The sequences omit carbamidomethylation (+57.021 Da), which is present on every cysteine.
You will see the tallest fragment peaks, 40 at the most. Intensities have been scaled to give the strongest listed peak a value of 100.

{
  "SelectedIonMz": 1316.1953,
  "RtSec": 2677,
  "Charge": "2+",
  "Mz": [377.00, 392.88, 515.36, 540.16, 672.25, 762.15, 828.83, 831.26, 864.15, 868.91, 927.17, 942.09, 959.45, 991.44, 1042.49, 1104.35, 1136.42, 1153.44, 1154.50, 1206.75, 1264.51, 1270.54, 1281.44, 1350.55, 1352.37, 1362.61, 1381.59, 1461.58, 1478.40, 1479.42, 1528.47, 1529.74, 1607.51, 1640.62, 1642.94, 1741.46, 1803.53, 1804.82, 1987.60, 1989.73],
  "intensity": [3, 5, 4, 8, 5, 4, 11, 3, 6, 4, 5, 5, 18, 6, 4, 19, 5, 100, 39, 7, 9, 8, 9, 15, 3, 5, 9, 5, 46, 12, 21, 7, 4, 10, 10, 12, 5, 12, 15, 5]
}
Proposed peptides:
1. KTDLCPIYIFVQPPSLDVLEQR (prob. 0.90)
Modified residues: only the fixed ones
Chemical formula: C120H191N29O35S
Precursor error: -0.7 ppm
Bond coverage: 7 of 21
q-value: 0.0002
From protein: Guanylate kinase (Guk1, Q64520)
Observed mass: 2630.376 Da
Order not shown by the fragments: K1-I7, F10-V11, S15-D17, V18-R22
Fragment assignments:
959.45,y8
991.44,b8
1104.35,b9
1136.42,y10-NH3
1153.44,y10
1154.50,y10 13C
1264.51,y11-NH3
1281.44,y11
1350.55,b11
1362.61,y12-H2O
1461.58,b12-NH3
1478.40,b12
1479.42,b12 13C
1640.62,y14
1803.53,y15
1987.60,b17

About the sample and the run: The sample comes from Mus musculus. The digesting enzyme was trypsin. Instrument | LTQ Orbitrap Velos. Fragment m/z values are accurate only to about 0.5.